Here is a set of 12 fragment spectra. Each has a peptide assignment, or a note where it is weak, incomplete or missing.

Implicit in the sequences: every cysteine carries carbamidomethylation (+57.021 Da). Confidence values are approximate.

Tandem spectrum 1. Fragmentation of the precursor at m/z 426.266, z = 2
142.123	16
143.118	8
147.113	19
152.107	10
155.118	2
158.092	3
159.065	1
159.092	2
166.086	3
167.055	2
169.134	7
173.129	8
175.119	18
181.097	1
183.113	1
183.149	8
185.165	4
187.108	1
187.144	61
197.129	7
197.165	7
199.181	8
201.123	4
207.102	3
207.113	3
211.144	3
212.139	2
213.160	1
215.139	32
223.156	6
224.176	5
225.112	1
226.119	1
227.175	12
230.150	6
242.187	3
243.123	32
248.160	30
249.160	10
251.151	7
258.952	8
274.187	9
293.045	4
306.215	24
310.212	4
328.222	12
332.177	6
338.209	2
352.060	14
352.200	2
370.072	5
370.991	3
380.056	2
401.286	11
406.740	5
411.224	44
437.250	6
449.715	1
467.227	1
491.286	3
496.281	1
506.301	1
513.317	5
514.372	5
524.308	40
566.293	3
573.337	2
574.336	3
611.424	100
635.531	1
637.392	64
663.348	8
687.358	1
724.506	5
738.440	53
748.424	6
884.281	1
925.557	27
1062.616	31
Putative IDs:
1) LTILYTK	good
Fragment assignments:
147.11,y1
248.16,y2
411.22,y3
524.31,y4
637.39,y5
738.44,y6
215.14,b2
328.22,b3
230.15,y2-H2O
506.30,y4-H2O
197.13,b2-H2O
310.21,b3-H2O
187.14,a2
199.18,internal IL-CO
227.18,internal IL
491.29,internal TILY

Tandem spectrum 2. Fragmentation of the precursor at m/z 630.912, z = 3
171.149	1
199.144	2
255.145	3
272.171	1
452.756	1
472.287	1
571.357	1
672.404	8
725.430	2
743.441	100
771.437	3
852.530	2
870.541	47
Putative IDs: no confident match

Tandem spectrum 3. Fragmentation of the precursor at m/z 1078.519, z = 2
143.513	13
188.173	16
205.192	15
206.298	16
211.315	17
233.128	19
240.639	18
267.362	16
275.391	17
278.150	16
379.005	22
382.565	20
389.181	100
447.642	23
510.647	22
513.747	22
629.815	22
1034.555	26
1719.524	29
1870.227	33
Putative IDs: not identified

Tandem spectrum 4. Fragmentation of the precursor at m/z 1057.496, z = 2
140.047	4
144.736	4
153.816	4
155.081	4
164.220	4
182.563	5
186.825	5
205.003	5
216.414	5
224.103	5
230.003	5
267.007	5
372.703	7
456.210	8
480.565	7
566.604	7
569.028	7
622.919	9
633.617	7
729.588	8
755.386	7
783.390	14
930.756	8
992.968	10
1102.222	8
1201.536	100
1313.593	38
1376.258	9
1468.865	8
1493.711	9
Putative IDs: no confident match

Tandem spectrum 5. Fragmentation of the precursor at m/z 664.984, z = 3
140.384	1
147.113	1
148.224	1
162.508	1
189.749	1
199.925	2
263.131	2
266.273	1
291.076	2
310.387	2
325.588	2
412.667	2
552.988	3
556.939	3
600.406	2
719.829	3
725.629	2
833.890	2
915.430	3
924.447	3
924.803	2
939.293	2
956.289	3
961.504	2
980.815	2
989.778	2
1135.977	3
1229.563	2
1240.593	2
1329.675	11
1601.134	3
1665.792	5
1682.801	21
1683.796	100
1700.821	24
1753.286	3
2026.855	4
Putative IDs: no reliable match

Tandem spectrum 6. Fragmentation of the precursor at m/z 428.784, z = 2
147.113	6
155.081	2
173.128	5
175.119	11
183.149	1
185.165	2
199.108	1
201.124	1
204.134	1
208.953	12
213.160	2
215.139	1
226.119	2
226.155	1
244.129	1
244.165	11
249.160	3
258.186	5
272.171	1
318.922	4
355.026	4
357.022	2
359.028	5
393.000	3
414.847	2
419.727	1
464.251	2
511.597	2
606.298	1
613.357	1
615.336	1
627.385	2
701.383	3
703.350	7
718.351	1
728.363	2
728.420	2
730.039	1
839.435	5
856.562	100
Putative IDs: none found

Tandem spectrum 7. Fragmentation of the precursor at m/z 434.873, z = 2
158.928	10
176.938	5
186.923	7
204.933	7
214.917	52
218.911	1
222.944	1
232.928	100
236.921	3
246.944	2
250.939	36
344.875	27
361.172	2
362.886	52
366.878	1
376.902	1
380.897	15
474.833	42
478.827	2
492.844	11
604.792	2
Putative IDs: no reliable match

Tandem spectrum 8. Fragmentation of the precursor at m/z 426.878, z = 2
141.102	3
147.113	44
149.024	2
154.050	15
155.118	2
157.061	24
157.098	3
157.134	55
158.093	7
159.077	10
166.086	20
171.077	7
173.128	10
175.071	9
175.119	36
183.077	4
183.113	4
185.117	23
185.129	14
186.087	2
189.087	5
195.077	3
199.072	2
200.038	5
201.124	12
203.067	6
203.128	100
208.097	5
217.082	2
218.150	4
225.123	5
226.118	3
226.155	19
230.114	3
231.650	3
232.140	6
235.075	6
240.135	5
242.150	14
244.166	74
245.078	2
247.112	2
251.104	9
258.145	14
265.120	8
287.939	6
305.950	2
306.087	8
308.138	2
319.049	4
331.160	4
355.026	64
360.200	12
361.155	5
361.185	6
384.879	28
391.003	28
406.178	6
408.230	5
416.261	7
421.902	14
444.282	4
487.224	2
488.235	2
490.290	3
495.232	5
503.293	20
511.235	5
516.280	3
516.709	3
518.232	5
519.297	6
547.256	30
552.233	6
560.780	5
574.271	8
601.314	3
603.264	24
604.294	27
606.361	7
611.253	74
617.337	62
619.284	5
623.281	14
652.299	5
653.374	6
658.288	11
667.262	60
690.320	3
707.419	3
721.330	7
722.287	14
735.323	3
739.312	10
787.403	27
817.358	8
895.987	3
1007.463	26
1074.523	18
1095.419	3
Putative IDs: no confident match

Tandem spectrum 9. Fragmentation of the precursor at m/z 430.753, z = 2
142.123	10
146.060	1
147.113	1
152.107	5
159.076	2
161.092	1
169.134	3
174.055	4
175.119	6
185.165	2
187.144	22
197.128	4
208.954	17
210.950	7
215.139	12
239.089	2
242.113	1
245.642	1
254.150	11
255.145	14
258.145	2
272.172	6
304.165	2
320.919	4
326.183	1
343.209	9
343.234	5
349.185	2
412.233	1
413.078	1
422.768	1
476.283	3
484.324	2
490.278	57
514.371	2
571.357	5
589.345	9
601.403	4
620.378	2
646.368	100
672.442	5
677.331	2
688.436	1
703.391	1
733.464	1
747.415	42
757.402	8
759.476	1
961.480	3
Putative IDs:
1) LTGVFAPR	good
Fragment assignments:
175.12,y1
272.17,y2
343.21,y3
490.28,y4
245.64,y4^2
646.37,y6
747.42,y7
215.14,b2
255.15,y2-NH3
326.18,y3-NH3
197.13,b2-H2O
254.15,b3-H2O
187.14,a2
159.08,internal TG
258.15,internal TGV
304.17,internal GVF

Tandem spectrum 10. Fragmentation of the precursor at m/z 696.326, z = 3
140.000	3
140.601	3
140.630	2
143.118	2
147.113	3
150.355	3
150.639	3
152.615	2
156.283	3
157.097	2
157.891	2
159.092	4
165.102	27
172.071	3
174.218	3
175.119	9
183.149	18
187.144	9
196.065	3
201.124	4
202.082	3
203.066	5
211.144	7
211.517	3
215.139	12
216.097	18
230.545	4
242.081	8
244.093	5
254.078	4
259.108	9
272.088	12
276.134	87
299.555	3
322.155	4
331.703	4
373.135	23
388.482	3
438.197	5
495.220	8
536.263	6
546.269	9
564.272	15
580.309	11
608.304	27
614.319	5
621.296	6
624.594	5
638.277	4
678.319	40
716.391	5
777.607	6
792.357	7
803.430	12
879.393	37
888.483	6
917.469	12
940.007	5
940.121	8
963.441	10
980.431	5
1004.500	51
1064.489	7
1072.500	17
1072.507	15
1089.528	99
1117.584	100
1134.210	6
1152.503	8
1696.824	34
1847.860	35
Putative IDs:
1) DSSTPGPGEGIPLSNGGGGSTSR	good
Fragment assignments:
175.12,y1
564.27,y6
621.30,y7
678.32,y8
792.36,y9
879.39,y10
1089.53,y12
1696.82,y19
203.07,b2
546.27,y6-H2O
1072.50,y12-NH3
536.26,y12-H2O^2
272.09,b3-H2O
373.14,b4-H2O
980.43,b11-H2O
172.07,internal GGG
202.08,internal GGS
244.09,internal GEG
438.20,internal PGPGE
495.22,internal PGPGEG

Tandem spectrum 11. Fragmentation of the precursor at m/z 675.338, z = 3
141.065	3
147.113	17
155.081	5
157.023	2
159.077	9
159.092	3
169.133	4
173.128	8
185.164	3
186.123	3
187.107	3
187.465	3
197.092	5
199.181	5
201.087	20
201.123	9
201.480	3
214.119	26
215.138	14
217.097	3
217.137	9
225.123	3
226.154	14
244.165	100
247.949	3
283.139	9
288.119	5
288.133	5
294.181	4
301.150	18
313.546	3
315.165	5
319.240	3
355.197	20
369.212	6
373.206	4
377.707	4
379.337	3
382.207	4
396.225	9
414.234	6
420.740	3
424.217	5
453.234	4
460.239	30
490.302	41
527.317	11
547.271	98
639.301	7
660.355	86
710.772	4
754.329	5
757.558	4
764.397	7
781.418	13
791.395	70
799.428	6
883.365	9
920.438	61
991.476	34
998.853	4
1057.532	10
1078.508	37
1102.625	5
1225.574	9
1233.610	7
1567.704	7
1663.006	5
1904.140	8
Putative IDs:
1) VNSLLNGTFSAEMLSSEPK	firm
Fragment assignments:
147.11,y1
244.17,y2
373.21,y3
187.11,y3^2
460.24,y4
547.27,y5
660.36,y6
791.40,y7
920.44,y8
991.48,y9
1078.51,y10
1225.57,y11
214.12,b2
301.15,b3
414.23,b4
527.32,b5
799.43,b8
1233.61,b12
226.15,y2-H2O
355.20,y3-H2O
197.09,b2-NH3
283.14,b3-H2O
396.23,b4-H2O
781.42,b8-H2O
186.12,a2
141.07,internal GT-H2O
159.08,internal GT
173.13,internal SL-CO
201.09,internal AE
201.12,internal SL
288.12,internal SAE
315.17,internal NSL

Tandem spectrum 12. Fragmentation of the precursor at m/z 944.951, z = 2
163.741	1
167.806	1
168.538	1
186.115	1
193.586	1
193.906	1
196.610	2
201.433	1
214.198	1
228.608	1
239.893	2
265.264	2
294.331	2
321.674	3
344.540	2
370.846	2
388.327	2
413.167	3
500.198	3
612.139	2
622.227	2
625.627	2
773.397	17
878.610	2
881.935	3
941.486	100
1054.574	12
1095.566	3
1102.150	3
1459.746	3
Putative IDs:
1) EEATSTSEIPAPSPMVSR	tentative
Fragment assignments:
773.40,y7
941.49,y9
1054.57,y10
413.17,b4-H2O
500.20,b5-H2O

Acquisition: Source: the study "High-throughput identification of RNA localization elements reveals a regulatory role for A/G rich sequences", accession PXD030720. The sample originates from Mus musculus. The study identifies RNA sequence elements in mouse 3′ UTRs that direct transcripts to neurites, using a massively parallel reporter assay in neuronal cell lines. Proteins binding the identified localization elements were found by pull-down with desthiobiotinylated RNA probes from lysates of differentiated CAD or N2a cells, followed by LC-MS/MS. The proteins were cleaved with trypsin. Mass spectrometer used: Q Exactive HF. Where isotope peaks gave a fragment's charge, it was converted to its singly charged m/z.